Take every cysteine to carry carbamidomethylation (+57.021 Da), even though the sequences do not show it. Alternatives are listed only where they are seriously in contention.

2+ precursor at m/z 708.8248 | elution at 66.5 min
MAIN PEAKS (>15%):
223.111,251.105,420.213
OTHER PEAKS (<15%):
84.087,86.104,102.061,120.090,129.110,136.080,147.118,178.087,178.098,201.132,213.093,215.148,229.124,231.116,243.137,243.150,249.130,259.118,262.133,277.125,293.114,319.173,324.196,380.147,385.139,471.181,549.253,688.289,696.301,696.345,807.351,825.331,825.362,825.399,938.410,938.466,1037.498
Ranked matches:
1. SYEVLEFETGDK | confident
PTMs: none | Monoisotopic mass: 1415.6456 Da | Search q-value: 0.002 | Taxon: Helicobacter pylori | Order taken from the database: S1-Y2
Labelled peaks: 147.118 = y1, 223.111 = a2, 229.124 = int(EV), 243.137 = int(LE), 251.105 = b2, 262.133 = y2, 277.125 = int(EF), 293.114 = int(YE), 319.173 = y3, 380.147 = b3, 420.213 = y4, 549.253 = y5, 696.301 = y6, 807.351 = y7-H2O, 825.362 = y7, 938.466 = y8, 1037.498 = y9

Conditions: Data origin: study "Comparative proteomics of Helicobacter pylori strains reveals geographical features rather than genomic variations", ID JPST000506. Sample details: organism: Helicobacter pylori. Digested with trypsin.